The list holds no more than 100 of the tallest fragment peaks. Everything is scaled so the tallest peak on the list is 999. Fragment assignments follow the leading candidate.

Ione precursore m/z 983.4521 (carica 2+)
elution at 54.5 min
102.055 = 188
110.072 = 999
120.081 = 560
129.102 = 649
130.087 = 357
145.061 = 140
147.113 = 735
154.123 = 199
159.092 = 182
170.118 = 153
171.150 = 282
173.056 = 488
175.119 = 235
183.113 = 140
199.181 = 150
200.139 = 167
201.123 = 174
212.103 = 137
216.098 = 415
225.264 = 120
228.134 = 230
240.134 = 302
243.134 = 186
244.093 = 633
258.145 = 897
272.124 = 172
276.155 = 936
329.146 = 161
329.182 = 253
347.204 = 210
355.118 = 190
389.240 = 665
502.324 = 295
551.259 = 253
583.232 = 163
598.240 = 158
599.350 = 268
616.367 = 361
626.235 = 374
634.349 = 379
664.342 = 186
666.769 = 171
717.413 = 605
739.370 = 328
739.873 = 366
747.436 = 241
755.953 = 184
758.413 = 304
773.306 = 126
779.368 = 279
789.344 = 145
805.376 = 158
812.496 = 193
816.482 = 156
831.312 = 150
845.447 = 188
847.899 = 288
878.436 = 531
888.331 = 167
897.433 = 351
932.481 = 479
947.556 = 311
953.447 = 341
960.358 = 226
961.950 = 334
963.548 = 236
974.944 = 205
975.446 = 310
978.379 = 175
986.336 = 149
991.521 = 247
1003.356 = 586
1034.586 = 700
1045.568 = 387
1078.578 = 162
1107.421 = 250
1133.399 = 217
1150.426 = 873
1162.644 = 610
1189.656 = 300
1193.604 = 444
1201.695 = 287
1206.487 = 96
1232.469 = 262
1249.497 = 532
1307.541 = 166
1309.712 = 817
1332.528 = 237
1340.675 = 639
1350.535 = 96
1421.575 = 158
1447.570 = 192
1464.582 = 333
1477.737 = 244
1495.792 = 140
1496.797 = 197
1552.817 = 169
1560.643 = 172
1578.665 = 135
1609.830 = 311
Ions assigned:
ion	m/z
y1	147.113
y2	276.155
y3	389.240
y4	502.324
y5	616.367
y6	717.413
y7	816.482
y8	963.548
y9	1078.578
y10	1193.604
y11	1340.675
y12	1477.737
y12^2	739.370
y14^2	847.899
y15^2	897.433
b1	173.056
b2	272.124
b3	329.146
b5	626.235
b6	773.306
b7	888.331
b8	1003.356
b9	1150.426
b10	1249.497
b11	1350.535
b12	1464.582
b13^2	789.344
y1-H2O	129.102
y1-NH3	130.087
y2-H2O	258.145
b11-H2O	1332.528
b11-H2O^2	666.769
b12-NH3	1447.570
b13-NH3	1560.643
a1	145.061
a5	598.240
precursor-NH3^2	974.944
internal-VT-H2O	183.113
internal-NL-CO	200.139
internal-VT	201.123
internal-TN	216.098
internal-NL	228.134
internal-IE	243.134
internal-TNL	329.182
internal-GC(+57.02)H	355.118
imm E	102.055
imm H	110.072
imm F	120.081
y12^2+i	739.873
precursor-NH3^2+i	975.446
Leading candidate: (+43.01)-EVGC(+57.02)HFDDFVTNLIEK
P(correct): 0.90
Competing matches: none in contention
Mods: carbamylation on the N-terminus and carbamidomethylation on C4 | Monoisotopic mass: 1964.8938 Da | Precursor mass error: -2.1 ppm | Explained intensity: 57% | Bond coverage: 15 of 15 | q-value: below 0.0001 | Protein's organism: Mus musculus

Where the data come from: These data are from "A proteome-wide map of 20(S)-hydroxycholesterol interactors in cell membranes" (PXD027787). Derived from Mus musculus. Experimental condition: strain: NIH3T3; material: cell lysate; extract: biotinylated 20(S)-hydroxycholesterol probe pulldown. Cleavage enzyme: trypsin. Ion dissociation was performed by HCD.